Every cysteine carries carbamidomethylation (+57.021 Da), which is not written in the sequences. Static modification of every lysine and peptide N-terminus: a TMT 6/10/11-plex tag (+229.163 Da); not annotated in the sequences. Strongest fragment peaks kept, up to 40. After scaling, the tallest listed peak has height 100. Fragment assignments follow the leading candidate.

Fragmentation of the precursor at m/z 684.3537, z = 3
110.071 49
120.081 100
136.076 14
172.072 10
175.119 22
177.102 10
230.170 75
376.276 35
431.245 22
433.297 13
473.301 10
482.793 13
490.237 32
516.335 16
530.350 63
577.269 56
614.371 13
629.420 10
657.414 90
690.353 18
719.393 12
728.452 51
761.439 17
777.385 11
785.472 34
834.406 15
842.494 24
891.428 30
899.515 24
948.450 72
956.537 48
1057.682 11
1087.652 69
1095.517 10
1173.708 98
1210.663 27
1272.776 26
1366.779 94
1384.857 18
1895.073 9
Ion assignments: 175.119 is y1, 490.237 is y6, 577.269 is y7, 690.353 is y8, 777.385 is y9, 834.406 is y10, 891.428 is y11, 948.450 is y12, 1095.517 is y13, 431.245 is b3, 657.414 is b5, 728.452 is b6, 785.472 is b7, 842.494 is b8, 899.515 is b9, 956.537 is b10, 629.420 is a5, 172.072 is internal GGG, 120.081 is imm(F), 230.170 is intact tag
Best match: GGSLLAGGGGFGGGSLSGGGGSR [almost certain, 99%]
Mods: only the fixed ones
Elemental formula: C82[13C]4H140N27[15N]O30
Error: -0.1 ppm
Bond coverage: 15 of 22
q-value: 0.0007
From protein: Keratin, type I cytoskeletal 15 (KRT15, P19012)
Location: 20-42
Precursor neutral mass: 2050.039 Da
Order not shown by the fragments: G1-S3, G18-S22

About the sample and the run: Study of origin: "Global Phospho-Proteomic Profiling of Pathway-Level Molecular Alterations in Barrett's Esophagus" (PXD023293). The sample material stems from Homo sapiens. Sample details: material: esophageal biopsy; multiplexed: Barrett's esophagus, paired adjacent normal and non-Barrett's control biopsies. Cleaved with trypsin. Spectrometer: Q Exactive HF-X. Processing: isotope clusters collapsed and converted to charge 1; other peaks left as measured.